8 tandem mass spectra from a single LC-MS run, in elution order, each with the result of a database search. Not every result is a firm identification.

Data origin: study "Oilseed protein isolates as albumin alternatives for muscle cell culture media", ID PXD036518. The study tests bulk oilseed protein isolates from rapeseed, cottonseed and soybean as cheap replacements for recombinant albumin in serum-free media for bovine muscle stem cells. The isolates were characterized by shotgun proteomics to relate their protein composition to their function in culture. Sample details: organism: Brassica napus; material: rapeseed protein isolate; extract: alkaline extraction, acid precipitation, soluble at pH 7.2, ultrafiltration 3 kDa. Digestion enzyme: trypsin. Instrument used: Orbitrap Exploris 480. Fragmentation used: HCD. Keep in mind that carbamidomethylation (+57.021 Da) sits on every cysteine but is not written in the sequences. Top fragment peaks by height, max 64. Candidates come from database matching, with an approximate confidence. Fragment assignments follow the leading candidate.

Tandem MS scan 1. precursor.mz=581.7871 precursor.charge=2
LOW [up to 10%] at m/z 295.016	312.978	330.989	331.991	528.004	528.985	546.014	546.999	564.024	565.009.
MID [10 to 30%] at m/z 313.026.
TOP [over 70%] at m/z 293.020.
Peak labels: none
Best candidate: TSQAAQTAQEK - 35%
Neutral mass: 1161.560 Da

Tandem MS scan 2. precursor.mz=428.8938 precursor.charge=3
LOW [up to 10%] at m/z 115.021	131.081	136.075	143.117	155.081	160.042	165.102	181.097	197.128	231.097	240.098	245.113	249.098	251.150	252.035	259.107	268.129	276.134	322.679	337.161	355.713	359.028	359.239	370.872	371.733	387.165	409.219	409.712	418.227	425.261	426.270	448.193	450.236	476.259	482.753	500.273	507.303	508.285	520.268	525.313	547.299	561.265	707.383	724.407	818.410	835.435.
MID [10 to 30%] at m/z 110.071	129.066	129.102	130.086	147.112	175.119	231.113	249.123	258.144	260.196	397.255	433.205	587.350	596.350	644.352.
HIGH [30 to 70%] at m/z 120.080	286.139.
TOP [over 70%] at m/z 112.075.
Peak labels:
mz,ion
120.080,immonium F
286.139,b2
129.102,a1
110.071,immonium H
147.112,y1
258.144,a2
130.086,y1-17
596.350,y5
433.205,b3
397.255,y3
260.196,y2
707.383,y6-17
251.150,HL internal
561.265,b4
276.134,FQ internal
724.407,y6
835.435,y7-17
508.285,y4-17
337.161,AQH internal
418.227,y7-17^2+
525.313,y4
268.129,b2-18
507.303,y4-18
500.273,y8^2+
Best candidate: K(+27.99)EFQQAQHLK - 85%
Neutral mass: 1283.660 Da
Order not fixed by the main ion series: K1-E2

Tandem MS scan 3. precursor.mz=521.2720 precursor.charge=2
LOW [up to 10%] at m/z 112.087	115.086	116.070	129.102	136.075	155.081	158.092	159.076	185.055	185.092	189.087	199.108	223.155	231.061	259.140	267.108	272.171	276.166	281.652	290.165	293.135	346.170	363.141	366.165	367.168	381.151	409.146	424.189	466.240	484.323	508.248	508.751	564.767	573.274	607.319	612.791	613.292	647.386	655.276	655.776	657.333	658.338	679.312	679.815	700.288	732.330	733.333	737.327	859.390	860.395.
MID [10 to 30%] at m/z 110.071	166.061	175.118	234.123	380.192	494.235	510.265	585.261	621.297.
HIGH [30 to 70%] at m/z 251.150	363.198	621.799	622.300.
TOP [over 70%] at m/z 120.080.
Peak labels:
mz,ion
175.118,y1
158.092,y1-17
136.075,immonium Y
647.386,y5
112.087,immonium R-17
484.323,y4
272.171,y2
Best candidate: SGSYYVIPR - 55%
Neutral mass: 1040.529 Da

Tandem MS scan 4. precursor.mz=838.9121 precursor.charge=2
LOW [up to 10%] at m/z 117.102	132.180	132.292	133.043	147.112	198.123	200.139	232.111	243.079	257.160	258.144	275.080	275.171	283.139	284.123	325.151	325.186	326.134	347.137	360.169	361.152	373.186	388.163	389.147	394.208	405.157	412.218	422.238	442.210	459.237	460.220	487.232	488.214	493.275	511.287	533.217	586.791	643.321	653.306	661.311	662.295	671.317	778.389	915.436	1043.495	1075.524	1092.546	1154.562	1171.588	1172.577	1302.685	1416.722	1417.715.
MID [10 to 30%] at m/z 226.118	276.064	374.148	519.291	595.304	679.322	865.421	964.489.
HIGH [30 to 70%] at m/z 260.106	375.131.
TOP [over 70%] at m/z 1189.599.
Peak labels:
mz,ion
1189.599,y10
375.131,b3
260.106,b2
519.291,y4
865.421,y7
679.322,y5
276.064,CN(+0.98) internal
964.489,y8
226.118,PQ internal
595.304,y10^2+
460.220,a4
325.186,PQV internal
671.317,PQVSVC internal
778.389,y6
1417.715,y12
232.111,a2
488.214,b4
1172.577,y10-17
1092.546,y9
389.147,CN(+0.98)I internal
373.186,PFQ internal
662.295,y5-17
275.171,y2
533.217,CPFQ internal
1302.685,y11
258.144,y2-17
1075.524,y9-17
412.218,PQVS internal
1171.588,y10-18
133.043,immonium C(cam)
422.238,y3
147.112,y1
586.791,y10-17^2+
511.287,PQVSV internal
405.157,CPF internal
347.137,a3
198.123,PQ-28 internal
257.160,y2-18
Best candidate: VCN(+0.98)IPQVSVCPFQK - 90% or VCNIPQVSVCPFQK at M+1 - 5%
Either deamidation, or the instrument picked a heavier isotope.
Neutral mass: 1675.810 Da
Order not fixed by the main ion series: V1-C2

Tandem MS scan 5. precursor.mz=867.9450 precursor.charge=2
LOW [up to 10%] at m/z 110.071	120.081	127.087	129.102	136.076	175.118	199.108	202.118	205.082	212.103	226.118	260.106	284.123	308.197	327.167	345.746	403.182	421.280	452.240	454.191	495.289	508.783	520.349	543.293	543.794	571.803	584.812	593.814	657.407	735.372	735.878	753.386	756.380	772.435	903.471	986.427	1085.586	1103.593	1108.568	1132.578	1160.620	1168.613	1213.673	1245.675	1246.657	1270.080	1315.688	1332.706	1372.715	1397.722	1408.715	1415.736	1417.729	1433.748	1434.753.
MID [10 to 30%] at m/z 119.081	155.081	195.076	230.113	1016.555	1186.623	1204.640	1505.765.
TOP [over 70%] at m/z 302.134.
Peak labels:
mz,ion
302.134,y3
230.113,b2
155.081,PG internal
1505.765,y14
403.182,y4
1415.736,b13-18
110.071,immonium H
205.082,y2
520.349,PPLIV internal
1408.715,y13
421.280,PPLI internal
657.407,PPLIVH internal
212.103,b2-18
1132.578,b10
202.118,a2
1245.675,b11
1332.706,b12
753.386,y14^2+
1434.753,b13 isotope
308.197,PPL internal
1433.748,b13
199.108,TP internal
127.087,PG-28 internal
327.167,b3
284.123,y3-18
226.118,QP internal
986.427,y9
Best candidate: TQPPLIVHDMLSTPGE - 90%
Neutral mass: 1733.875 Da
Order not fixed by the main ion series: T1-Q2, P4-V7, H8-M10, G15-E16

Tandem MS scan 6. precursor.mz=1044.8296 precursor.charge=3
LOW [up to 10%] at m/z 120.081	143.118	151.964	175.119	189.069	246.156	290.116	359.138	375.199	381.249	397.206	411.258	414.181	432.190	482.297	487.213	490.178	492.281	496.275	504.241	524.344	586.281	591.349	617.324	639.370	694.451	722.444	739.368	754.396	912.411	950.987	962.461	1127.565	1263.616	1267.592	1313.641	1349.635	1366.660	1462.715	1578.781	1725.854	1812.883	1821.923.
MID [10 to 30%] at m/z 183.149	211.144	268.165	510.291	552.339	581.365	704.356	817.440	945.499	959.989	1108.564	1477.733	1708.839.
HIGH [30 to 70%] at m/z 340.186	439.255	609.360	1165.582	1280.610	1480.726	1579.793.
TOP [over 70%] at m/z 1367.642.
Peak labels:
mz,ion
1477.733,y12
912.411,y7
1578.781,y13
120.081,immonium F
359.138,b4-18
1812.883,y15
1263.616,y23^2+
1267.592,y10
490.178,b5-18
290.116,b3
739.368,y12^2+
1725.854,y14
189.069,b2
962.461,y16-17^2+
Best candidate: MGTSMVDSAAAAVQSFTPINQIHQHLCAF - 90%
Neutral mass: 3131.467 Da
Order not fixed by the main ion series: M1-G2, S4-V6, D7-Q14, P18-I19, N20-I22, H23-F29

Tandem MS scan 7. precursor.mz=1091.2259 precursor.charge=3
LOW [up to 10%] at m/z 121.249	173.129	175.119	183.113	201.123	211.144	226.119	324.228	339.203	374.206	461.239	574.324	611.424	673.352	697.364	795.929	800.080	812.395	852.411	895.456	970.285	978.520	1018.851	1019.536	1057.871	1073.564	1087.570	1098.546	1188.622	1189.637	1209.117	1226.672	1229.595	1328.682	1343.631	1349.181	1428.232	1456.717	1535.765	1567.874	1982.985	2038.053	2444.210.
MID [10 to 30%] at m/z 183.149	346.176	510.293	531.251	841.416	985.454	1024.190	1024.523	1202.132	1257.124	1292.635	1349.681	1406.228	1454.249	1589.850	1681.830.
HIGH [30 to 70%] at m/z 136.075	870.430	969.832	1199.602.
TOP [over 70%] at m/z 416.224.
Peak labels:
mz,ion
416.224,y4
136.075,immonium Y
1024.523,y27^3+
1349.681,y24^2+
1589.850,b14
346.176,b3-18
1406.228,y25^2+
1202.132,b21^2+
201.123,b2
175.119,y1
895.456,b8
374.206,YPI internal
183.113,b2-18
852.411,y8-17
1019.536,y18^2+
324.228,PII internal
173.129,a2
339.203,IPQ internal
461.239,b4
2038.053,y18
673.352,b12-18^2+
574.324,b5
Best candidate: VTYPIIADPNKEIIPQLNM(+15.99)VDPIENGPSR and a sodium ion in place of a proton (+21.982 Da), position not fixed by the fragments - 40%
Neutral mass: 3270.656 Da

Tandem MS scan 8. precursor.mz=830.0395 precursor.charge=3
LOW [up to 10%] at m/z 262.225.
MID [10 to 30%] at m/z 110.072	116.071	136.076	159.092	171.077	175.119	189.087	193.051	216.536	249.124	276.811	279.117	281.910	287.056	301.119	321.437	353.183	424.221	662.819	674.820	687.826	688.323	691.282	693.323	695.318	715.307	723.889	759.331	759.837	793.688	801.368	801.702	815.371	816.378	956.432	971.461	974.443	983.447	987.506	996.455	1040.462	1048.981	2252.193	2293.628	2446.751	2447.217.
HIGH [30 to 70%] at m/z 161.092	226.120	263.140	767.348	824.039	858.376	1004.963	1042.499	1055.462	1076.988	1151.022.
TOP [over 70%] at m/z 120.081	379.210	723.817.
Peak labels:
mz,ion
120.081,immonium F
379.210,y3
1004.963,y17^2+
1076.988,y19^2+
858.376,y7
1042.499,y9
767.348,y20^3+
824.039,p-18^3+
161.092,a2
189.087,b2
971.461,y8
996.455,y17-17^2+
136.076,immonium Y
175.119,y1
695.318,y6
956.432,y16^2+
171.077,b2-18
Best candidate: STFGSPFNLLTQDAIYSNDFGR with a calcium ion in place of two protons (+37.947 Da); the site is not settled - 40%
Neutral mass: 2487.097 Da